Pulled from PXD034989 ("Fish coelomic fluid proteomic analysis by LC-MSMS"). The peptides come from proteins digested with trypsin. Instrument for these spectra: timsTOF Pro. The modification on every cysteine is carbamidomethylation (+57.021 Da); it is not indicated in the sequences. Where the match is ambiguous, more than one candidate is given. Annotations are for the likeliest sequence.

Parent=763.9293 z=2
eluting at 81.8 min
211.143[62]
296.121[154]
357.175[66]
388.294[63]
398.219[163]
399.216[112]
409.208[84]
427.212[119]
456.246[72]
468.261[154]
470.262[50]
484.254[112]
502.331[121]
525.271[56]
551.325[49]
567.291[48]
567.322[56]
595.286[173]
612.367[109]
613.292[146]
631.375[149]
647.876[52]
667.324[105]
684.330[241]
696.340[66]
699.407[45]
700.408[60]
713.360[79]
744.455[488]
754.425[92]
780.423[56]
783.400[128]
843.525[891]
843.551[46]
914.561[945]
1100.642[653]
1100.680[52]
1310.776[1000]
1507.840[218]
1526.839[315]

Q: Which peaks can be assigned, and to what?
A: 388.294 y3+ +LKK; 502.331 y4+ +N; 631.375 y5+ +E; 744.455 y6+ +I; 843.525 y7+ +V; 914.561 y8+ +A; 1100.642 y9+ +W; 1310.776 y11+ +PL; 699.407 y12++ +S; 427.212 b4+; 613.292 b5+ +W; 684.330 b6+ +A; 783.400 b7+ +V; 296.121 b3-H2O+; 409.208 b4-H2O+; 595.286 b5-H2O+; 1526.839 precursor+; 211.143 int PL; 357.175 int IEN; 456.246 int VIEN; 468.261 int PLWA; 484.254 int SPLW; 567.322 int PLWAV

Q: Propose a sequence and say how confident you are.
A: ESPLWAVIENLKK
Probability: 99%

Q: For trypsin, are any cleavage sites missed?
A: Missed cleavages: 1; C-terminal to K12.